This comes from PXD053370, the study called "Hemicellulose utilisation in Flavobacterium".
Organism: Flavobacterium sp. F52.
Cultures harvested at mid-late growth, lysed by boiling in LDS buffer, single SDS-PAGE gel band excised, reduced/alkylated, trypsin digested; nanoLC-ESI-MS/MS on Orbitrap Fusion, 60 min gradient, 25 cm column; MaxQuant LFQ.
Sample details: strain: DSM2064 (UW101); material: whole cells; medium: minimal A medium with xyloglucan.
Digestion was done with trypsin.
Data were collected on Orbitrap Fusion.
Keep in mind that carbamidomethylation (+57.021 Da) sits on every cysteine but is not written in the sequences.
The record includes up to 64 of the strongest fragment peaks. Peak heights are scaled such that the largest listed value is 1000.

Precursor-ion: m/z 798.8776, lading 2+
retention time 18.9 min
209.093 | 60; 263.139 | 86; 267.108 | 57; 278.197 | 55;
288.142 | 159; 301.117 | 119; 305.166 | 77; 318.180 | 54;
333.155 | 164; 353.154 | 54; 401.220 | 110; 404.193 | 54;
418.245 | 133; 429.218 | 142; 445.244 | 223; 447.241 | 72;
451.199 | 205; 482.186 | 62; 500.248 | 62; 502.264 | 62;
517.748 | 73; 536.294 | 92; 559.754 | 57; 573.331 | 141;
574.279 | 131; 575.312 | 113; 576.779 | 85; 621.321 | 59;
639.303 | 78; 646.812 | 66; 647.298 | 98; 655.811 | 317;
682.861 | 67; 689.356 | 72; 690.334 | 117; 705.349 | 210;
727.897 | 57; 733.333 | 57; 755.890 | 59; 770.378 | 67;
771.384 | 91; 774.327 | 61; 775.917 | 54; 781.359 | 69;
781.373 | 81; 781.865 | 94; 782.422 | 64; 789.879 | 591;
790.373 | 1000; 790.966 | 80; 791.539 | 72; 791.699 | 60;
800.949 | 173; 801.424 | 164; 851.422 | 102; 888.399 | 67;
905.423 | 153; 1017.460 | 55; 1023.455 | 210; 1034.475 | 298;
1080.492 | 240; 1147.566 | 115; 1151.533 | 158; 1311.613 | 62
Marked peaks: 445.24 -> y4, 573.33 -> y5 +K, 851.42 -> y7 +YD, 1023.46 -> y9 +GD, 1080.49 -> y10 +G, 1151.53 -> y11 +A, 333.16 -> b3 +QGF, 576.78 -> b11^2, 429.22 -> b4-NH3, 500.25 -> b5-NH3, 305.17 -> a3, 789.88 -> precursor-H2O^2, 790.37 -> precursor-NH3^2, 318.18 -> internal-GFI
Top candidate: QGFIAGGDYDKPNSK
Confidence: 0.90
Modified residues: none | Matched intensity: 40% | Backbone bonds with an ion: 7 of 14 | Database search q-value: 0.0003 | Precursor neutral mass: 1595.741 Da | Order taken from the database: Q1-F3, G7-D8, Y9-D10, P12-K15